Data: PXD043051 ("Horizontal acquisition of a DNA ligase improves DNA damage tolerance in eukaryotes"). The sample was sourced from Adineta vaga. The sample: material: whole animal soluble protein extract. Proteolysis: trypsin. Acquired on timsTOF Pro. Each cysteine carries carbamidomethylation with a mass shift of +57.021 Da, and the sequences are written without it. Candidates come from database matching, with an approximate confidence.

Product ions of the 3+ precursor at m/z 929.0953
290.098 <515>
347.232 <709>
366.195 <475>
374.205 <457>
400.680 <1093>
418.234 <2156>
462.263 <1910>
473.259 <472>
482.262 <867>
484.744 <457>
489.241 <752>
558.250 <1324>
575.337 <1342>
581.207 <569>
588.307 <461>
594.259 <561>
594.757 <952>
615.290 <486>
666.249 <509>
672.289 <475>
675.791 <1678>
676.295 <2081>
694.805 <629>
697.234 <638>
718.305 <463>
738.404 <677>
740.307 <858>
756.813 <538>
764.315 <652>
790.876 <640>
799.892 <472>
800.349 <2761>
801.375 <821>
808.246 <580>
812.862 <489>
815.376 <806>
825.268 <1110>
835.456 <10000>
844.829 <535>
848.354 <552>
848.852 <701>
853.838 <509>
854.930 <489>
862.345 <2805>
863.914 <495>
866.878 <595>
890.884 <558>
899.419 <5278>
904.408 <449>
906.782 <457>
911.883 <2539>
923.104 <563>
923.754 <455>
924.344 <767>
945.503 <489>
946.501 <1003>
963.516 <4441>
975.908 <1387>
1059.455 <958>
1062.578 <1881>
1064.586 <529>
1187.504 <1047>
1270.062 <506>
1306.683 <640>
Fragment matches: y3 +VTK = 347.232, y4 +D = 462.263, y5 +L = 575.337, y6 +Y = 738.404, y7 +P = 835.456, y7(2+) = 418.234, y8 +Q = 963.516, y8(2+) = 482.262, y9 +V = 1062.578, y13(2+) = 799.892, y14(2+) +Q = 863.914, b4 = 558.250, b6 +GG = 672.289, b7 +Q = 800.349, b7(2+) = 400.680, b8 +V = 899.419, b9 +C = 1059.455, b10 +Q = 1187.504, b10(2+) = 594.259, b11(2+) +Y = 675.791, b12(2+) +E = 740.307, b14(2+) +DE = 862.345, b15(2+) +V = 911.883, b16(2+) +Q = 975.908, y8-18 = 945.503, y8-17 = 946.501, y8-18(2+) = 473.259, y13-18(2+) = 790.876, b14-17(2+) = 853.838, prec-18(3+) = 923.104, int. PYL = 374.205, int. CQYE = 581.207, int. PYLDV = 588.307, b11(2+) isotope = 676.295
Likeliest peptide: HFCLGGQVCQYEDEVQPYLDVTK - 0.99
Mods: only the fixed ones
Formula: C122H181N31O40S2
Theoretical neutral mass: 2784.2524 Da
Explained intensity: 75%
Bonds covered: 15 of 22
Measured neutral mass: 2784.264 Da
Stretches of unproven order: H1-L4, D13-E14, V21-K23